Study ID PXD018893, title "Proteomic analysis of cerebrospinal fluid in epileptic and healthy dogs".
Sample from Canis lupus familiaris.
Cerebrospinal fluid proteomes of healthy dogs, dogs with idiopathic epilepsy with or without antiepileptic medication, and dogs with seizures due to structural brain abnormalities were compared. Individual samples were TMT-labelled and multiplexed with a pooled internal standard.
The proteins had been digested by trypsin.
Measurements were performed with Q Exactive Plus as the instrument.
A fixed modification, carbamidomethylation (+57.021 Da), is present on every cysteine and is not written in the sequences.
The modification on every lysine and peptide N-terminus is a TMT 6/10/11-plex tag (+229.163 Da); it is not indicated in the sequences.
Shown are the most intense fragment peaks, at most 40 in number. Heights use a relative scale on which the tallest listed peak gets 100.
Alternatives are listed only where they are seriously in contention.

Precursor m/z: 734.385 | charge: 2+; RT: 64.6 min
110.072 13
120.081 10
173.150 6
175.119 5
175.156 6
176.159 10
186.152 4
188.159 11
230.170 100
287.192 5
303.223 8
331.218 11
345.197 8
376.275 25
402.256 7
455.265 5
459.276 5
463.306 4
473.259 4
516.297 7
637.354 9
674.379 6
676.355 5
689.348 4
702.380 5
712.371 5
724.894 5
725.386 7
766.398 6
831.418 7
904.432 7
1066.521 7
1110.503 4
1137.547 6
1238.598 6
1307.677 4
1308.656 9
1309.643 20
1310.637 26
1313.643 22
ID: TAGGWECTK
Reliability: confident, 99%
Alternatives: -
Chemical formula: C58[13C]8H104N14[15N]2O19S; Monoisotopic mass: 1466.7593 Da; Matched intensity: 51%
Assignments:
110.072 13 unassigned
120.081 10 unassigned
173.150 6 unassigned
175.119 5 unassigned
175.156 6 unassigned
176.159 10 unassigned
186.152 4 unassigned
188.159 11 unassigned
230.170 100 tag ion
287.192 5 unassigned
303.223 8 a1
331.218 11 b1
345.197 8 unassigned
376.275 25 y1
402.256 7 b2
455.265 5 unassigned
459.276 5 b3
463.306 4 unassigned
473.259 4 unassigned
516.297 7 b4
637.354 9 y3
674.379 6 a5
676.355 5 unassigned
689.348 4 unassigned
702.380 5 b5
712.371 5 unassigned
724.894 5 unassigned
725.386 7 p-H2O(2+)
766.398 6 y4
831.418 7 b6
904.432 7 unassigned
1066.521 7 y7
1110.503 4 unassigned
1137.547 6 y8
1238.598 6 unassigned
1307.677 4 unassigned
1308.656 9 unassigned
1309.643 20 unassigned
1310.637 26 unassigned
1313.643 22 unassigned